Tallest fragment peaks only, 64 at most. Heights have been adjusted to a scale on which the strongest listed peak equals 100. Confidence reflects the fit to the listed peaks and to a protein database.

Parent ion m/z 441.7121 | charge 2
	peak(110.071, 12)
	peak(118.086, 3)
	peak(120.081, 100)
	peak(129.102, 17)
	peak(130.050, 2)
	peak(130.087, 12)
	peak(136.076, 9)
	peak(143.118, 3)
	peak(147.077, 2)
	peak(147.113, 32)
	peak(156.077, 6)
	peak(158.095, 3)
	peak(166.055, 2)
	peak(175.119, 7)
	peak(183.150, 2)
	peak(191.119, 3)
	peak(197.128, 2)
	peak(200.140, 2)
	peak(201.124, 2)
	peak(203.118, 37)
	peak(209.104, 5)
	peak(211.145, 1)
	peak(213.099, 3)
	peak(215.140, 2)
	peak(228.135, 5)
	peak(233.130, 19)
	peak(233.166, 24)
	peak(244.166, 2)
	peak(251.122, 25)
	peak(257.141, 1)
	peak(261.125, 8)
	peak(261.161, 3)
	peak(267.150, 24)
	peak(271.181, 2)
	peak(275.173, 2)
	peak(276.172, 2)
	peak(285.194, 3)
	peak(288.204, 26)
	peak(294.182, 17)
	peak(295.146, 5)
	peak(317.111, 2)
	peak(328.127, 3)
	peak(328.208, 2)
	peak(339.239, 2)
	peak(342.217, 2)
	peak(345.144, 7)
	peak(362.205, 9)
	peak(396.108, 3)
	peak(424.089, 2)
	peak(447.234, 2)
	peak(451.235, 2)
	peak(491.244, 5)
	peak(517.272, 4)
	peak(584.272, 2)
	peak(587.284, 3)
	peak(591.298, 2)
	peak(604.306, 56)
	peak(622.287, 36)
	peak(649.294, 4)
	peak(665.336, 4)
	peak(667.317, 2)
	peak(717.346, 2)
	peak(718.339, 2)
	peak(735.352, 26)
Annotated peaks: {"y1": 175.119, "y2": 288.204, "y4": 517.272, "y5": 604.306, "y6": 735.352, "y5-NH3": 587.284, "a2": 251.122, "int. SND": 317.111, "F immonium": 120.081}
Candidate peptides:
* FMSNDLR [high]
Modifications: none
Molecular formula: C37H59N11O12S
Monoisotopic mass: 881.4065 Da
Matched intensity: 40%
Bond coverage: 5 of 6
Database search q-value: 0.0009
Observed mass: 881.410 Da
Termini: one end was not made by the enzyme
Stretches of unproven order: N4-D5

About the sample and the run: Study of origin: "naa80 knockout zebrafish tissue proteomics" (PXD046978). Material from Danio rerio was analysed. Sample conditions: material: gut; genotype: wild type. Digestion protease: trypsin. Measured on Orbitrap Exploris 480 (HCD).